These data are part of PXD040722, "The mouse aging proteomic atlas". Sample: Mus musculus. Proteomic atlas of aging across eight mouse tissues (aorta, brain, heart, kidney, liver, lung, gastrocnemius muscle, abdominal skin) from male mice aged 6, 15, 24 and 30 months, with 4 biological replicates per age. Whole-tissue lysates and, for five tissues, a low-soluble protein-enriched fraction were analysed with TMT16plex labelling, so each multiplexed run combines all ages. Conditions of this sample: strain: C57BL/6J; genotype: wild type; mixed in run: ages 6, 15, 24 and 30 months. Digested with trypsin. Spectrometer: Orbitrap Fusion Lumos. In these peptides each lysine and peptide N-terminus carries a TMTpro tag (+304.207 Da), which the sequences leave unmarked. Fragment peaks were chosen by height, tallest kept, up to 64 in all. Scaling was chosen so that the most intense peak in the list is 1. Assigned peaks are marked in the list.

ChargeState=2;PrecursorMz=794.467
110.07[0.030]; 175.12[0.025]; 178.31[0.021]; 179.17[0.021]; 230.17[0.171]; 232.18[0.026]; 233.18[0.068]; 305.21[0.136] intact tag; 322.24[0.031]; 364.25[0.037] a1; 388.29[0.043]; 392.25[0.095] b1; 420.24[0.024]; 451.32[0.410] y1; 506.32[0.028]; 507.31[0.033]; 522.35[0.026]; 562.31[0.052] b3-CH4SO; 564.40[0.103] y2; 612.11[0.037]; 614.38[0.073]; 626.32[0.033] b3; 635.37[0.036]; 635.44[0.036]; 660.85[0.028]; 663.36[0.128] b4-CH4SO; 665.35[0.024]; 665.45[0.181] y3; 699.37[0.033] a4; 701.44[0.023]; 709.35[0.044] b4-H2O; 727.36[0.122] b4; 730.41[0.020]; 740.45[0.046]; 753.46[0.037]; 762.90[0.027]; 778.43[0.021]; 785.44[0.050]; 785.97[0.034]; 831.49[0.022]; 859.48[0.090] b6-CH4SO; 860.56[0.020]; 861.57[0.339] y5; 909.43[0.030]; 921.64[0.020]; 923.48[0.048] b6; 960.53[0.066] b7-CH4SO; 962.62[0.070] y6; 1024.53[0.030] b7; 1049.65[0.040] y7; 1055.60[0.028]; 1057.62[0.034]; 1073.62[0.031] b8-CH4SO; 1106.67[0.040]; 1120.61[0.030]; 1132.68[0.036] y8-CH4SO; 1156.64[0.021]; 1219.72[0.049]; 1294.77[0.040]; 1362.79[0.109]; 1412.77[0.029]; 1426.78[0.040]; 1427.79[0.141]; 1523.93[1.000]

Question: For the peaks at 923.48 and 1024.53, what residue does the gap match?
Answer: The interval measures 101.05 and matches threonine (T), residue mass 101.05.

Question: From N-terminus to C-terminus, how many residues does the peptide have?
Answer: 9 residues in total.

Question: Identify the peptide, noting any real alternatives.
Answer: SM[Oxidation]STPVTLK
Chance of being right: 99%

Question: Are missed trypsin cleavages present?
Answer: No, none.